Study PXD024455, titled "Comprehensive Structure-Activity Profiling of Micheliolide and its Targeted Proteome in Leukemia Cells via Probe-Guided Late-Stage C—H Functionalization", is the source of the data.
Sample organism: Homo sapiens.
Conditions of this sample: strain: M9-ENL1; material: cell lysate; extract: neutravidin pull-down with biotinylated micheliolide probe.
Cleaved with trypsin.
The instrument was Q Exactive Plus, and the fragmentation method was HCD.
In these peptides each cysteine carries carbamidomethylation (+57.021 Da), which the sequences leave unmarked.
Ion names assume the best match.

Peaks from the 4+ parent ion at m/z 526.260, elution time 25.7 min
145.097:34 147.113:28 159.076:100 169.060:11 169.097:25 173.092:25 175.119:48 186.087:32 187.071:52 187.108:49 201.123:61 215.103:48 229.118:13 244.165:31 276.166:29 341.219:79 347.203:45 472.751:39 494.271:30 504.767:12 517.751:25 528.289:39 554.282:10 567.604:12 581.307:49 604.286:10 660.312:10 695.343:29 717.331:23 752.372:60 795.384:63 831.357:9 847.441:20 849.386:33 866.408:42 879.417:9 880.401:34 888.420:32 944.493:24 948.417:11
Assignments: 147.113 = y1, 187.108 = a2, 215.103 = b2, 244.165 = y2, 341.219 = y3, 472.751 = y9++, 604.286 = int. PPNASH, 795.384 = y15++, 847.441 = y8, 944.493 = y9
Proposed peptide: VDLGQN[Deamidated]GEEKSPPNASHPPK (prob. 90%)
Calculated mass: 2101.0076 Da
Share of listed intensity explained: 29%
Taxon: Homo sapiens
Measured neutral mass: 2101.011 Da
Residues the ladder does not order: V1-D2, L3-Q5, N6-S11, P13-H17